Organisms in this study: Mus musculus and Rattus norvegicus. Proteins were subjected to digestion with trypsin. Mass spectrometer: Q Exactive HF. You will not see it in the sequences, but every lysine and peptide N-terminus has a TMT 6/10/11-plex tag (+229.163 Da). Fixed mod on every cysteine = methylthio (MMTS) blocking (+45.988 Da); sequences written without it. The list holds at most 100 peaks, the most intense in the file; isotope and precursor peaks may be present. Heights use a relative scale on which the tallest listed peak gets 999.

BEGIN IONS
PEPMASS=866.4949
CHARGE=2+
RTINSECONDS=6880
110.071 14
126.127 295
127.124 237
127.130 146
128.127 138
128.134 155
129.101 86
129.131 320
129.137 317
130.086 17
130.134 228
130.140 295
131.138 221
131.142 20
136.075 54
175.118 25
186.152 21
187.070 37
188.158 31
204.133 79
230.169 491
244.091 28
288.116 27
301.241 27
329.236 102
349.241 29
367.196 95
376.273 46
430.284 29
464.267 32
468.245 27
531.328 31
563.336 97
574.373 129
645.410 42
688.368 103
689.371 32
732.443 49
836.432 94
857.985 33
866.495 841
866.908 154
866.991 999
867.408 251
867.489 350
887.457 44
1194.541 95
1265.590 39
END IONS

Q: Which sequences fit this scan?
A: VTEEAQISAPTK
Match probability: 99%

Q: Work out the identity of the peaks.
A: 376.273 -> y(1) | 574.373 -> y(3) | 645.410 -> y(4) | 732.443 -> y(5) | 329.236 -> b(1) | 430.284 -> b(2) | 688.368 -> b(4) | 887.457 -> b(6) | 301.241 -> a(1) | 531.328 -> a(3) | 857.985 -> precursor-NH3++ | 866.495 -> precursor++ | 230.169 -> cleaved tag | 126.127 -> reporter | 127.124 -> reporter | 127.130 -> reporter | 128.127 -> reporter | 128.134 -> reporter | 129.131 -> reporter | 129.137 -> reporter | 130.134 -> reporter | 130.140 -> reporter | 131.138 -> reporter | 131.142 -> reporter | 689.371 -> b(4) 13C | 866.991 -> precursor++ 13C | 867.489 -> precursor++ 13C2